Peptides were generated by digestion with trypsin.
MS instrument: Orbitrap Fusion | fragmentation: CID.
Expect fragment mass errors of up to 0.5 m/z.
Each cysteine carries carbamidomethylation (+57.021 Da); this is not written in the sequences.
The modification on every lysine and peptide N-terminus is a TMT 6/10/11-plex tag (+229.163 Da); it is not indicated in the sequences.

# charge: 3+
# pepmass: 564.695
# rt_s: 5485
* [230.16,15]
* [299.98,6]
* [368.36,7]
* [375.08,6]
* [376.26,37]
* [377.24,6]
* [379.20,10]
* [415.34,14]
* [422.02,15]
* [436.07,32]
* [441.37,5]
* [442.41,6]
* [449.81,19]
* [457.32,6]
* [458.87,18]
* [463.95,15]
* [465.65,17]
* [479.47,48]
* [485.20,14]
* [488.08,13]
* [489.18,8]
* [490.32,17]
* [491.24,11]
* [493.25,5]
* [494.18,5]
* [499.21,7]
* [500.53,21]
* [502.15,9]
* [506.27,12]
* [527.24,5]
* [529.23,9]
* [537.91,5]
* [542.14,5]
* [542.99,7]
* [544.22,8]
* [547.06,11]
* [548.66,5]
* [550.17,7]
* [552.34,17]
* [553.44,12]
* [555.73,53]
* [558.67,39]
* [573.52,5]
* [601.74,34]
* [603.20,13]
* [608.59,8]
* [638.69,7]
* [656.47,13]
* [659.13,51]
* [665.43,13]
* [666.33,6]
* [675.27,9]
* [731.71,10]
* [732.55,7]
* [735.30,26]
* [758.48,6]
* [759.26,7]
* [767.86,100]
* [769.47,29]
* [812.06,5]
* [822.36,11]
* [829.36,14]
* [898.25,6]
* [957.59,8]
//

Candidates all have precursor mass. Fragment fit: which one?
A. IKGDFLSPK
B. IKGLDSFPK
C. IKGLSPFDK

Candidate C: IKGLSPFDK. Matches (b and y ions) = 4 for A, 7 for B and 13 for C.

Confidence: secure
Interpreted peaks: 659.13: b8²⁺ | 479.47: b5²⁺ | 558.67: prec-H2O³⁺ | 376.26: y1 | 601.74: b7²⁺ | 436.07: b4²⁺ | 735.30: y4 | 822.36: y5 | 379.20: b3²⁺ | 675.27: y8²⁺ | 957.59: b5 | 368.36: y4²⁺ | 377.24: y1 iso1